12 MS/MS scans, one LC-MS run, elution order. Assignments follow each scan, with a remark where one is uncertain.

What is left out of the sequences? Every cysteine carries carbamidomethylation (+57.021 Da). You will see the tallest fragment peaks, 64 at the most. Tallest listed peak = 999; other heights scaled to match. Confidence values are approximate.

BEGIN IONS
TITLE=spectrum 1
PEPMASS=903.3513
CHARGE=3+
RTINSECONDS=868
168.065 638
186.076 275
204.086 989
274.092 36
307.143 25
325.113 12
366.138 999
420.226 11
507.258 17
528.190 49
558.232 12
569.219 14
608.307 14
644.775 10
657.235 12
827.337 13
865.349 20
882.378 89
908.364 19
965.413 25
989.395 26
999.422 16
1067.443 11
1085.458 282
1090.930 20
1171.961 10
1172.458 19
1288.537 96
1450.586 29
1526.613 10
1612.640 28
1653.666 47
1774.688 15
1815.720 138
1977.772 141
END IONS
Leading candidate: CN[+1825.6610]TSLCK
Match probability: 0.90
Also possible: none
Fragment ions:
307.143,y(2)
420.226,y(3)
507.258,y(4)
608.307,y(5)
558.232,b(5)-H2O
168.065,ox HexNAc-2H2O
186.076,ox HexNAc-H2O
204.086,ox HexNAc
366.138,ox HexHexNAc
528.190,ox Hex2HexNAc
644.775,Y2++
882.378,Y0
1085.458,Y1
1288.537,Y2
1450.586,Y3
1612.640,Y4
1774.688,Y5

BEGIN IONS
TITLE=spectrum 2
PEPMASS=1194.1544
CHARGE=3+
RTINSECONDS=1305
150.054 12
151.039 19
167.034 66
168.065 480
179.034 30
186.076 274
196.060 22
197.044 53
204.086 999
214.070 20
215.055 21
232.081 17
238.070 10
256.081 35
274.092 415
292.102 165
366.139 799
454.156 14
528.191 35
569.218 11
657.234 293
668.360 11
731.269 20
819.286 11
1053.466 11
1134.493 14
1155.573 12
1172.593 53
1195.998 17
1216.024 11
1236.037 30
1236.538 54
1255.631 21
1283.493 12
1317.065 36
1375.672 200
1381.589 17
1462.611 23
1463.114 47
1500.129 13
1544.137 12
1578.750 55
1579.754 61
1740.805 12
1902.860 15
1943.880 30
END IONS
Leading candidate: unknown

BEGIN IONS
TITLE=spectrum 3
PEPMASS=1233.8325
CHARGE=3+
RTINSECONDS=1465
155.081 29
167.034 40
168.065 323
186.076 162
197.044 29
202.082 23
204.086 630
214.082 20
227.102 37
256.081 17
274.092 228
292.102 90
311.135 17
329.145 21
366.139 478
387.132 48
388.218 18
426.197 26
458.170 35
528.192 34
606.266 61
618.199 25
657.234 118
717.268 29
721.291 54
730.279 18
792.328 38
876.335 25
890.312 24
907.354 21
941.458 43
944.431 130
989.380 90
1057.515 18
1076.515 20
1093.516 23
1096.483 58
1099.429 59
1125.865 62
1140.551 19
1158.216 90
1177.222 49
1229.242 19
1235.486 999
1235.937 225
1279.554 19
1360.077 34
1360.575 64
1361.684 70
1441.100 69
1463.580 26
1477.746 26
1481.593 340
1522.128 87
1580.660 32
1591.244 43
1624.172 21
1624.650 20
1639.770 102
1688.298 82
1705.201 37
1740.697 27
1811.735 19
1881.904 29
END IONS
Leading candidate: none found

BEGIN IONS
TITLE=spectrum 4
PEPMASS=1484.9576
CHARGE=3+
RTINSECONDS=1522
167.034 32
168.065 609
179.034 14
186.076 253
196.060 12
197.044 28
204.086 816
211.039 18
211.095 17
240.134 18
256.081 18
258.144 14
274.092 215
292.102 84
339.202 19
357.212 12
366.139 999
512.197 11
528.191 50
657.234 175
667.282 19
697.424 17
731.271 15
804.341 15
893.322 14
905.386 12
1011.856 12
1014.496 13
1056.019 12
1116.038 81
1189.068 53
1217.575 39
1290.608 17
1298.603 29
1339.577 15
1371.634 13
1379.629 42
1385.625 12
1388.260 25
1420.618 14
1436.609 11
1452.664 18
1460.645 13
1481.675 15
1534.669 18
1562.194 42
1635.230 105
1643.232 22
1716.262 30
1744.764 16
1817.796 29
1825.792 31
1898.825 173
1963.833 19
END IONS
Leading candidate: VASVININPN[+2424.8671]TTHSTGSCR
Match probability: 0.90
Also possible: none
Fragment ions:
667.282,y(6)
804.341,y(7)
905.386,y(8)
258.144,b(3)
357.212,b(4)
697.424,b(7)
240.134,b(3)-H2O
339.202,b(4)-H2O
168.065,ox HexNAc-2H2O
186.076,ox HexNAc-H2O
204.086,ox HexNAc
274.092,ox NeuAc-H2O
292.102,ox NeuAc
366.139,ox HexHexNAc
512.197,ox HexHexNAcFuc
528.191,ox Hex2HexNAc
657.234,ox HexHexNAcNeuAc
1014.496,Y0++
1116.038,Y1++
1189.068,Y1+Fuc++
1217.575,Y2++
1290.608,Y2+Fuc++
1298.603,Y3++
1379.629,Y4++
1460.645,Y5++

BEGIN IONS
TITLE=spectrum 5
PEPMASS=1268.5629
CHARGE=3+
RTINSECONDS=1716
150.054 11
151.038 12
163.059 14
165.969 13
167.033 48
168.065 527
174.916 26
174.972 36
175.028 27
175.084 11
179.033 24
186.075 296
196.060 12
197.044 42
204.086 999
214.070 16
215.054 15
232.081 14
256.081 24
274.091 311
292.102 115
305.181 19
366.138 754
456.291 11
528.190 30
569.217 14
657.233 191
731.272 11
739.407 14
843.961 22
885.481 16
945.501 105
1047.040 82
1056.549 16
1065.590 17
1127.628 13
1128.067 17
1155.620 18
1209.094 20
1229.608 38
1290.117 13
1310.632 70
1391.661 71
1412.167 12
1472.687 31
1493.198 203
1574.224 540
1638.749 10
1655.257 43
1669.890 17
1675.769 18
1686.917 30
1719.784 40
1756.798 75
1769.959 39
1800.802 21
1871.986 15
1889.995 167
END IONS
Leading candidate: VTVRPGESVMVN[+2116.7564]ISAK
Match probability: 0.90
Also possible: none
Fragment ions:
305.181,y(3)
456.291,b(4)
739.407,b(7)
1056.549,b(10)
1155.620,b(11)
1127.628,a(11)
168.065,ox HexNAc-2H2O
186.075,ox HexNAc-H2O
204.086,ox HexNAc
274.091,ox NeuAc-H2O
292.102,ox NeuAc
366.138,ox HexHexNAc
528.190,ox Hex2HexNAc
657.233,ox HexHexNAcNeuAc
843.961,Y0++
945.501,Y1++
1047.040,Y2++
1128.067,Y3++
1209.094,Y4++
1290.117,Y5++
1686.917,Y0
1889.995,Y1

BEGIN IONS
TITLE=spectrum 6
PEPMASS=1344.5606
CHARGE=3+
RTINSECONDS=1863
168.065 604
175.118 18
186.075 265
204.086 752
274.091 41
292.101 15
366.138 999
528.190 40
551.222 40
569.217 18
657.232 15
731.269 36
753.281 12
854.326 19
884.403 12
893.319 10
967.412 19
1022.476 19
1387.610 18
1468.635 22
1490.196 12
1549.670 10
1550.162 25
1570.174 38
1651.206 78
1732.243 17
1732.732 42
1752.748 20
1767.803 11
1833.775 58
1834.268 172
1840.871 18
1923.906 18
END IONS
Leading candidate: YLPVNSSLLTSDCSER carrying about 2191 Da of N-glycan of unsettled composition
Match probability: 0.90
Also possible: none
Fragment ions:
175.118,y(1)
551.222,y(4)
753.281,y(6)
854.326,y(7)
967.412,y(8)
168.065,ox HexNAc-2H2O
186.075,ox HexNAc-H2O
204.086,ox HexNAc
366.138,ox HexHexNAc
528.190,ox Hex2HexNAc
1022.476,Y1++
1840.871,Y0

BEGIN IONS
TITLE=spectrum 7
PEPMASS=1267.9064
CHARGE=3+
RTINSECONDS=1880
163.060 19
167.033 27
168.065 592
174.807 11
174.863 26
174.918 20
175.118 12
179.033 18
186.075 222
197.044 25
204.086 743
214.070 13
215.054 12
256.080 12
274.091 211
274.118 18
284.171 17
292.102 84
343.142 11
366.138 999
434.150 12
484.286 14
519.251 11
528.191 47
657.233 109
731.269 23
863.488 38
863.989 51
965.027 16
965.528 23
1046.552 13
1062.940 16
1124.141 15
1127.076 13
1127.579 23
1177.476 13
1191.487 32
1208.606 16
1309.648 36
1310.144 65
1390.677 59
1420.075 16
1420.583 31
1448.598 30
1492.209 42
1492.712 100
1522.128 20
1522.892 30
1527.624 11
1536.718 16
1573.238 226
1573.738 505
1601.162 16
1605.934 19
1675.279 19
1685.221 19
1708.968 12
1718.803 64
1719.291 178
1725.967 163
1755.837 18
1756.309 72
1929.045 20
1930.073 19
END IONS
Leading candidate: unknown

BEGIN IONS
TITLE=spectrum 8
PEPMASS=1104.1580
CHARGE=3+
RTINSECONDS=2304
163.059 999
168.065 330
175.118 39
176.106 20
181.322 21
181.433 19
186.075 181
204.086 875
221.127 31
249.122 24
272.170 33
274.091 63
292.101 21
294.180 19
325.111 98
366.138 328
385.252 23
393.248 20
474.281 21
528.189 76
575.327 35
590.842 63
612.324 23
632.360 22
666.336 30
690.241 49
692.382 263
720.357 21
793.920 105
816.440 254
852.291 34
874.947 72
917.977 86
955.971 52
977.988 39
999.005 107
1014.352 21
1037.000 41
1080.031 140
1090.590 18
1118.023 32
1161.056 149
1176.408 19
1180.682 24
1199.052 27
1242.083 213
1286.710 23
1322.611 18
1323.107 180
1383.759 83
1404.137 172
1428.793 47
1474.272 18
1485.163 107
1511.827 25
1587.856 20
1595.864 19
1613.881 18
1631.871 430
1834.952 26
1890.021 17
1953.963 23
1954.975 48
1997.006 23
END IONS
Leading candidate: FTPPVVNVTWLR carrying about 1882 Da of N-glycan of unsettled composition
Match probability: 0.90
Also possible: none
Fragment ions:
175.118,y(1)
474.281,y(3)
575.327,y(4)
1180.682,y(10)
590.842,y(10)++
249.122,b(2)
632.360,y(11)-H2O++
221.127,a(2)
168.065,ox HexNAc-2H2O
186.075,ox HexNAc-H2O
204.086,ox HexNAc
274.091,ox NeuAc-H2O
292.101,ox NeuAc
366.138,ox HexHexNAc
528.189,ox Hex2HexNAc
612.324,Y2+++
666.336,Y3+++
720.357,Y4+++
816.440,Y1++
917.977,Y2++
999.005,Y3++
1080.031,Y4++
1161.056,Y5++
1428.793,Y0
1631.871,Y1
1834.952,Y2
1997.006,Y3
294.180,internal PPV
393.248,internal PPVV

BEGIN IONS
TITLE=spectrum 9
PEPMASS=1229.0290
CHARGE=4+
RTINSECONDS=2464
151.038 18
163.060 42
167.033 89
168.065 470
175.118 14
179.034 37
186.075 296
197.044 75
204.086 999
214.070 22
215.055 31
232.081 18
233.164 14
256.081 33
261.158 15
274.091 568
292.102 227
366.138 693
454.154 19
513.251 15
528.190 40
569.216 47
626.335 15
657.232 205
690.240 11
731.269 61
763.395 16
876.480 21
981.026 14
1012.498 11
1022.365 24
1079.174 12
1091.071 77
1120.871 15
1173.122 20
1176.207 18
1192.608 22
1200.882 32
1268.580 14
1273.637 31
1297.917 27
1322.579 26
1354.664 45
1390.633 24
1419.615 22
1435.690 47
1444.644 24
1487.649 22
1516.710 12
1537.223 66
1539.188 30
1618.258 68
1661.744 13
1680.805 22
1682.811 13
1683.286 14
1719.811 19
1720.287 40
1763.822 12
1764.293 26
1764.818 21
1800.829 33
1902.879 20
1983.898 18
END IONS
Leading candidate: NSFN[+2935.0368]ISNLLVLHLSHNR
Match probability: 0.90
Also possible: none
Fragment ions:
175.118,y(1)
513.251,y(4)
626.335,y(5)
763.395,y(6)
876.480,y(7)
168.065,ox HexNAc-2H2O
186.075,ox HexNAc-H2O
204.086,ox HexNAc
274.091,ox NeuAc-H2O
292.102,ox NeuAc
366.138,ox HexHexNAc
528.190,ox Hex2HexNAc
657.232,ox HexHexNAcNeuAc
1091.071,Y1++
1192.608,Y2++
1273.637,Y3++
1354.664,Y4++
1435.690,Y5++

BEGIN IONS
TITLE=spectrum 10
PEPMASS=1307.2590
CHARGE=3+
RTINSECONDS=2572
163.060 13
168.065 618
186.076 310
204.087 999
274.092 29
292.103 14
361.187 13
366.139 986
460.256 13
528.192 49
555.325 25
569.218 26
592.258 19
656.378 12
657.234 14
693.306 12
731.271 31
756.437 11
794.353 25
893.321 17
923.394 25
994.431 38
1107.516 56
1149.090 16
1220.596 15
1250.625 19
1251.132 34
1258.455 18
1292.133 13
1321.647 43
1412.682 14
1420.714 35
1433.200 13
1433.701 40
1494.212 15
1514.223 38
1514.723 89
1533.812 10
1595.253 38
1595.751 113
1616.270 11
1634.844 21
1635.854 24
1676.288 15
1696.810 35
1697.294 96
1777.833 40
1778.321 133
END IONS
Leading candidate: FVNVTIVTILAETTSDNEK, glycosylated (about 1826 Da of glycan, composition uncertain)
Match probability: 0.90
Also possible: none
Fragment ions:
592.258,y(5)
693.306,y(6)
794.353,y(7)
923.394,y(8)
994.431,y(9)
1107.516,y(10)
1220.596,y(11)
1321.647,y(12)
1420.714,y(13)
1533.812,y(14)
1634.844,y(15)
361.187,b(3)
460.256,b(4)
656.378,b(6)-H2O
168.065,ox HexNAc-2H2O
186.076,ox HexNAc-H2O
204.087,ox HexNAc
366.139,ox HexHexNAc
528.192,ox Hex2HexNAc
1149.090,Y1++
1250.625,Y2++
1412.682,Y4++
1251.132,Y2++ 13C
1635.854,y(15) 13C

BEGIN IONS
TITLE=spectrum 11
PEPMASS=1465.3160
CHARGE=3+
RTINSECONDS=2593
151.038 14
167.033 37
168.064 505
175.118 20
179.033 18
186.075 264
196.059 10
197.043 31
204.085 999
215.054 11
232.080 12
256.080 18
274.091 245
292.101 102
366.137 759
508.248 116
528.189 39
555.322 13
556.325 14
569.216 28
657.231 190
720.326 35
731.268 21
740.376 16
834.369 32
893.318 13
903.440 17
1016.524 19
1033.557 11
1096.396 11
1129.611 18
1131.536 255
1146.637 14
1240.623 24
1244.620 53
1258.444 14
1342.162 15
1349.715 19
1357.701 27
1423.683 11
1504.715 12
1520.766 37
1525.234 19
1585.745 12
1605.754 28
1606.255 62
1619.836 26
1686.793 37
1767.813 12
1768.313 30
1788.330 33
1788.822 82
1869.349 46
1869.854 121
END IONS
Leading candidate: LLN[+2116.7564]TTDVYLLPSLNPDGFER
Match probability: 0.90
Also possible: none
Fragment ions:
175.118,y(1)
508.248,y(4)
720.326,y(6)
834.369,y(7)
1131.536,y(10)
1244.620,y(11)
1357.701,y(12)
1520.766,y(13)
1619.836,y(14)
1033.557,b(9)
1146.637,b(10)
740.376,b(7)-NH3
903.440,b(8)-NH3
1016.524,b(9)-NH3
1129.611,b(10)-NH3
168.064,ox HexNAc-2H2O
186.075,ox HexNAc-H2O
204.085,ox HexNAc
274.091,ox NeuAc-H2O
292.101,ox NeuAc
366.137,ox HexHexNAc
528.189,ox Hex2HexNAc
657.231,ox HexHexNAcNeuAc
1240.623,Y1++
1342.162,Y2++

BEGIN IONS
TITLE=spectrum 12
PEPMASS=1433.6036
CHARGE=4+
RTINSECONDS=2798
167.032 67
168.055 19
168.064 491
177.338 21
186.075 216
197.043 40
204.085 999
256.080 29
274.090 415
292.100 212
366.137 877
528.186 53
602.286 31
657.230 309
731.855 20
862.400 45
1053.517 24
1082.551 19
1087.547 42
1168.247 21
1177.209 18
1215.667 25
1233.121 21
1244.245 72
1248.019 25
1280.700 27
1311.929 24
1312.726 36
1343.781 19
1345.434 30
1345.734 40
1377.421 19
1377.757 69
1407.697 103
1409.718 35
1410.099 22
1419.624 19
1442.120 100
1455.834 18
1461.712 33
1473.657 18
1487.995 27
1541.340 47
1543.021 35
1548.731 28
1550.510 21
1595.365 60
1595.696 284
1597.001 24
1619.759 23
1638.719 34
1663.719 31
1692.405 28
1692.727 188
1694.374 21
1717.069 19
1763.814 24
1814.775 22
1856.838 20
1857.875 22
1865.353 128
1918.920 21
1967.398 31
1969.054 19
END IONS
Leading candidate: NCGVN[+2204.7724]CSGDVFTALIGEIASPNYPKPYPENSR
Match probability: 0.90
Also possible: none
Fragment ions:
602.286,y(5)
862.400,y(7)
1087.547,y(9)
1461.712,y(12)
1548.731,y(13)
1619.759,y(14)
1918.920,y(17)
168.064,ox HexNAc-2H2O
186.075,ox HexNAc-H2O
204.085,ox HexNAc
274.090,ox NeuAc-H2O
292.100,ox NeuAc
366.137,ox HexHexNAc
528.186,ox Hex2HexNAc
657.230,ox HexHexNAcNeuAc
1419.624,Y4+++
1473.657,Y5+++
1763.814,Y0++
1865.353,Y1++

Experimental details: Cleavage enzyme: trypsin. Fragmentation method: HCD.